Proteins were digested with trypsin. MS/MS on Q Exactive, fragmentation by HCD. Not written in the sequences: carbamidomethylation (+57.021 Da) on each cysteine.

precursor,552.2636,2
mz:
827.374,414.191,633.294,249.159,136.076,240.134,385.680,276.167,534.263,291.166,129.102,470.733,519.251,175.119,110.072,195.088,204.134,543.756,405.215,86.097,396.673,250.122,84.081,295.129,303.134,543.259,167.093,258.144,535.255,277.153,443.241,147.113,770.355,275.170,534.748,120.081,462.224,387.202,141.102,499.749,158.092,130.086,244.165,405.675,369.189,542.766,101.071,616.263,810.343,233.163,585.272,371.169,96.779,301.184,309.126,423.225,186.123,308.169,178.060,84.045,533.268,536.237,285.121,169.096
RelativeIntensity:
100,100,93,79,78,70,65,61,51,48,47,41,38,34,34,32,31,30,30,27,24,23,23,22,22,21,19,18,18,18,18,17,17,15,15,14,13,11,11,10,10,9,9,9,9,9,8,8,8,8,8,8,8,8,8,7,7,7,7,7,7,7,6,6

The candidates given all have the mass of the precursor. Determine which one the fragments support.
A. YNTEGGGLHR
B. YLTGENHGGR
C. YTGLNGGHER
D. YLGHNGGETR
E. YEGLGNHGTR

The answer is D.

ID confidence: 99%
Labelled peaks:
y8	827.374
y8++	414.191
y6	633.294
a2	249.159
imm(Y)	136.076
y7++	385.680
y2	276.167
y9++	470.733
y5	519.251
y1	175.119
imm(H)	110.072
internal GH	195.088
precursor-NH3++	543.756
imm(L/I)	86.097
precursor-H2O++	543.259
internal GH-CO	167.093
b2	277.153
y7	770.355
y3-H2O	387.202
y1-NH3	158.092
y6-NH3	616.263
b5	585.272
internal LGH	308.169
imm(E-H2O)	84.045